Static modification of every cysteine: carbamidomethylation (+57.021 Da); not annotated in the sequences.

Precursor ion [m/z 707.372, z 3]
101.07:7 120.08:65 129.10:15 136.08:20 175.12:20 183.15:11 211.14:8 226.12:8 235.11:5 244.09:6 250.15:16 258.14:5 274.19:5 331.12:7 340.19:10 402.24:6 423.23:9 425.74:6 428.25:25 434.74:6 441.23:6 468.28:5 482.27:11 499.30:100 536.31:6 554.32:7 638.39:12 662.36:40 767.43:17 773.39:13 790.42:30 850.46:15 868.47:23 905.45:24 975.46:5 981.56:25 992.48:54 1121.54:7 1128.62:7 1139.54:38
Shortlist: {"KEGLPLETLFSDQYPQVR": "99%"}
Share of listed intensity explained: 95%
Backbone bonds with an ion: 14 of 17
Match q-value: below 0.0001
Protein match: Lysoplasmalogenase TMEM86B (Tmem86b, Q497J1)
Location: 5-22
Peak labels: 499.30 [y4], 120.08 [immonium F], 992.48 [y8], 662.36 [y5], 1139.54 [y9], 790.42 [y6], 981.56 [b9], 428.25 [b4], 905.45 [y7], 868.47 [b8], 136.08 [immonium Y], 175.12 [y1], 767.43 [b7], 250.15 [y4^2+], 850.46 [b8-H2O], 773.39 [y6-NH3], 638.39 [b6], 482.27 [y4-NH3], 183.15 [int LP-CO], 340.19 [int PLE], 226.12 [int PQ], 211.14 [int LP], 331.12 [int SDQ], 1128.62 [b10], 101.07 [immonium Q], 554.32 [int PLETL], 1121.54 [y9-H2O], 244.09 [int DQ], 402.24 [y3], 425.74 [b8-H2O^2+], 434.74 [b8^2+], 441.23 [int PLET], 975.46 [y8-NH3], 274.19 [y2], 235.11 [int FS], 258.14 [b2]

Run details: The sample was sourced from Mus musculus. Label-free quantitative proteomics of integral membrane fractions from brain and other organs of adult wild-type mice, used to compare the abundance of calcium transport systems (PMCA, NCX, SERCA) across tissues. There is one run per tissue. Recorded for this sample: genotype: wild type; material: intestine; extract: integral membrane fraction (carbonate-extracted); time: adult. Proteolysis was carried out with trypsin.